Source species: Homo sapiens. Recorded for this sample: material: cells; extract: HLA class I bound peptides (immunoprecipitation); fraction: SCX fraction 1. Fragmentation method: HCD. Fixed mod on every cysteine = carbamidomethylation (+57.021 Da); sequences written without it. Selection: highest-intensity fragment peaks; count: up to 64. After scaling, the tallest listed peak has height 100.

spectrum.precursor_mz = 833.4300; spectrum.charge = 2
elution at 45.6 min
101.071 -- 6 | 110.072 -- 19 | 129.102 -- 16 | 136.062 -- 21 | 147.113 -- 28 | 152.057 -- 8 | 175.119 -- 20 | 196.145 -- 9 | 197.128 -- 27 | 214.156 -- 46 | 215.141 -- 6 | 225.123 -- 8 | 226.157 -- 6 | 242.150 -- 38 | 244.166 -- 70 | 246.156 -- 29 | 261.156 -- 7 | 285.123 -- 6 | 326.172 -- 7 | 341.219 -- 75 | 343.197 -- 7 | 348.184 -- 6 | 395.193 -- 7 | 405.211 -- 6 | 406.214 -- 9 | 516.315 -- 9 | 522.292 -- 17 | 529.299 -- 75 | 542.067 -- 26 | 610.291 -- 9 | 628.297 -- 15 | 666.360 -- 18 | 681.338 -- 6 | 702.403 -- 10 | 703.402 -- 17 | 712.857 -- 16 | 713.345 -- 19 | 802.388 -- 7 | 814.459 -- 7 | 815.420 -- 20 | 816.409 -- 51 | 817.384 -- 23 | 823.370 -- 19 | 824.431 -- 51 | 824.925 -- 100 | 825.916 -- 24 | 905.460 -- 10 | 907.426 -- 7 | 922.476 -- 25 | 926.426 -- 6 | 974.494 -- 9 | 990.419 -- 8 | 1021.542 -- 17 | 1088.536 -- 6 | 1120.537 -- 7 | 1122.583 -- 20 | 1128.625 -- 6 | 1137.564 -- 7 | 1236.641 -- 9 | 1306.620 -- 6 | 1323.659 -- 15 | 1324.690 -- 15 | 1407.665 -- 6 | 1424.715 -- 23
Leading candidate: QLTSNTVQQHPSTPK (near certain, 99%)
Modifications: none
Molecular formula: C70H116N22O25
Theoretical neutral mass: 1664.8482 Da
Precursor mass error: -1.6 ppm
Bonds covered: 10 of 14
Protein: Nuclear factor of activated T-cells 5 (NFAT5, O94916)
Residues whose order the peaks leave open: Q1-L2, P11-T13
Fragment matches:
824.925: parent-NH3²⁺
529.299: y5
244.166: y2
824.431: parent-H2O²⁺
214.156: a2
242.150: b2
147.113: y1
197.128: LT-H2O internal
922.476: y8
1424.715: y13
1122.583: y10
110.072: imm(H)
666.360: y6
1021.542: y9
712.857: y13²⁺
129.102: y1-H2O
1323.659: y12
628.297: b6-NH3
1236.641: y11
225.123: b2-NH3
326.172: b3-NH3
343.197: b3
1120.537: b10-NH3
1137.564: b10
215.141: LT internal
101.071: a1
226.157: y2-H2O